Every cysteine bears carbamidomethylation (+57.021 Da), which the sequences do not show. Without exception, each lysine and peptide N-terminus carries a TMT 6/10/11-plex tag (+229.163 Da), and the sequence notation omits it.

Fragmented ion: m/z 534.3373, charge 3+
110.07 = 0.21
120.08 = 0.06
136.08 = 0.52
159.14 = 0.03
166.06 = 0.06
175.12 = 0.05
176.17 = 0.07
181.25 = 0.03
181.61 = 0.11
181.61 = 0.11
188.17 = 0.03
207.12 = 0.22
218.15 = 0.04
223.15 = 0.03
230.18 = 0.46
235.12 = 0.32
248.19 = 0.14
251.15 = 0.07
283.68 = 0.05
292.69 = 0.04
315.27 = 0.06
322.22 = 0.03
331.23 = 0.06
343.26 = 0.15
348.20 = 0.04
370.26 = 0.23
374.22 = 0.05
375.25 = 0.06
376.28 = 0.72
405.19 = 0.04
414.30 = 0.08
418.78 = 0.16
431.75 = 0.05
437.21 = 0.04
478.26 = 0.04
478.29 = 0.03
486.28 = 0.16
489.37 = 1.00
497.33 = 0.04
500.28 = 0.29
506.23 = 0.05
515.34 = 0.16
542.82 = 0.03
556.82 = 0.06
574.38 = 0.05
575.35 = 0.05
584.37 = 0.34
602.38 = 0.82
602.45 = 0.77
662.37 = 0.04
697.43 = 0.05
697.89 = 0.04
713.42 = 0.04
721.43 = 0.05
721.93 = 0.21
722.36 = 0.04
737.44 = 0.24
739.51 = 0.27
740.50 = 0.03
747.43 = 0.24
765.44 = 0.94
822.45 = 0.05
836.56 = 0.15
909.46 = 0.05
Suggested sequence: IATSYPHLLK (near certain)
Mods: only the fixed ones; Elemental formula: C70[13C]8H127N15[15N]2O18; Precursor mass error: +9.1 ppm; Bond coverage: 9 of 9; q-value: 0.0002; Species: Escherichia coli; Measured neutral mass: 1599.990 Da; Residues the ladder does not order: none
Assigned peaks: 489.37 = y_2, 765.44 = b_5, 602.38 = b_4, 602.45 = y_3, 376.28 = y_1, 136.08 = Y immonium, 584.37 = b_4-H2O, 235.12 = internal PH, 500.28 = b_7++, 739.51 = y_4, 737.44 = a_5, 747.43 = b_5-H2O, 370.26 = y_4++, 207.12 = internal PH-CO, 110.07 = H immonium, 418.78 = y_5++, 515.34 = b_3, 343.26 = b_1, 836.56 = y_5, 414.30 = b_2, 251.15 = internal HL, 556.82 = b_8++, 315.27 = a_1, 574.38 = a_4, 348.20 = internal PHL, 497.33 = b_3-H2O, 223.15 = internal HL-CO

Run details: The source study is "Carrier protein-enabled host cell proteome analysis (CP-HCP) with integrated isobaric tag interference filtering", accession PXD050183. Source organism: Escherichia coli. The proteins underwent trypsin digestion. Mass spectrometer: Orbitrap Fusion. Fragmentation method: HCD.